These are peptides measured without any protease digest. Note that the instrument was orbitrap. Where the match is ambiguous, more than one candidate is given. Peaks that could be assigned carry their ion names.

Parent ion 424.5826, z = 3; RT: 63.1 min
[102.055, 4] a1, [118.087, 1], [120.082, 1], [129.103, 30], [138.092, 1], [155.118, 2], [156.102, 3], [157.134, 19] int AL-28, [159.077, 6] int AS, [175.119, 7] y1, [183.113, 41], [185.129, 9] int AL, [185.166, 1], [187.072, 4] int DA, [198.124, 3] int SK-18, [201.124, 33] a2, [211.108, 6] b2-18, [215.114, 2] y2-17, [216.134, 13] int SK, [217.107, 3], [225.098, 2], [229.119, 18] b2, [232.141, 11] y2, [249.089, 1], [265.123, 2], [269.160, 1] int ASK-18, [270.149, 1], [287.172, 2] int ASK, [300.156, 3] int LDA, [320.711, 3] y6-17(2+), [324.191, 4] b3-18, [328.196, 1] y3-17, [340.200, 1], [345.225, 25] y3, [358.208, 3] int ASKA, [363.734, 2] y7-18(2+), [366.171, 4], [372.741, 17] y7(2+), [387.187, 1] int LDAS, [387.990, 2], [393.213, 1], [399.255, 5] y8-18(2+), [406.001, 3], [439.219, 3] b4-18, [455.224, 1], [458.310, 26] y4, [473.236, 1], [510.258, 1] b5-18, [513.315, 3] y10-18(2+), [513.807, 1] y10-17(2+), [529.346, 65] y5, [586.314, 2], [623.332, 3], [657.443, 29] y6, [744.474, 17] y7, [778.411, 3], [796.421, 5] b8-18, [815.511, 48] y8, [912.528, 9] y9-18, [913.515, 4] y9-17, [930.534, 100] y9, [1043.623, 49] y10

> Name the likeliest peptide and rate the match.
EVLDASKALLGR (99%)